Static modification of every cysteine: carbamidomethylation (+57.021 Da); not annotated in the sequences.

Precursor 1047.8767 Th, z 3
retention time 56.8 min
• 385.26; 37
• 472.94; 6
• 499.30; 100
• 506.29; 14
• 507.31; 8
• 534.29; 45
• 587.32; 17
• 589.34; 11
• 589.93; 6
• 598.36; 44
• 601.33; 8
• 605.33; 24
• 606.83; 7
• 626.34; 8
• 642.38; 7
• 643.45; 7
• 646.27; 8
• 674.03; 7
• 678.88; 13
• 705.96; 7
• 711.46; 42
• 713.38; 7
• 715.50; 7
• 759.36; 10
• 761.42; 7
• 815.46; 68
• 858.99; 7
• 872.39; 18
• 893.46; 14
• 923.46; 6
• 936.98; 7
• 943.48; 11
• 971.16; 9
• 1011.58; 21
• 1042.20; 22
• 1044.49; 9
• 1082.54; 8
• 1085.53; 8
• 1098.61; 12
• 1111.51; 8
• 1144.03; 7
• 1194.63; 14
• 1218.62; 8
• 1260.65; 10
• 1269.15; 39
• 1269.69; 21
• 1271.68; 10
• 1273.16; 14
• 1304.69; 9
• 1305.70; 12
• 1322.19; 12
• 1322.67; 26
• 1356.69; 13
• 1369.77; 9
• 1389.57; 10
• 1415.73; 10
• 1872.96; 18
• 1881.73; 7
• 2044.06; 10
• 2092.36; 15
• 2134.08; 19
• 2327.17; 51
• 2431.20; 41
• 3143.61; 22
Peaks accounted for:
y3 +PLR: 385.26
y4 +N: 499.30
y5 +V: 598.36
y6 +L: 711.46
y11++: 606.83
y12 +G: 1269.69
y13 +S: 1356.69
y23: 2327.17
y25++ +PI: 1269.15
y26++ +A: 1304.69
y28+++ +GY: 943.48
b5: 534.29
b6 +A: 605.33
b8 +PI: 815.46
b10 +PV: 1011.58
b11 +S: 1098.61
b14 +GLT: 1369.77
b19: 1872.96
b25: 2431.20
y11-H2O: 1194.63
y12-H2O++: 626.34
y25-NH3++: 1260.65
b6-H2O: 587.32
a5: 506.29
precursor-NH3+++: 1042.20
Sequences that fit: {"TIVGYAPIPVSGLTSDDVSGDGTDILVNPLR": "90%"}
Mods: none; Formula: C138H225N35O48; Calculated mass: 3140.6241 Da; Error: -5.0 ppm; Matched intensity: 64%; Protein match: TonB-linked outer membrane protein, SusC/RagA family (SAMN05444388_103166, A0A1M5KPX7); Residues: 409-439; Taxon: Flavobacterium johnsoniae; Stretches of unproven order: T1-V3, G4-Y5, P7-I8, P9-V10, G12-T14, S15-V18, D21-I25, P29-R31

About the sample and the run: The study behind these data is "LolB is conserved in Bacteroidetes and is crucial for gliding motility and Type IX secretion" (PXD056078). Sample species: Flavobacterium johnsoniae. Proteolytic enzyme: trypsin. Mass spectrometer: timsTOF Pro.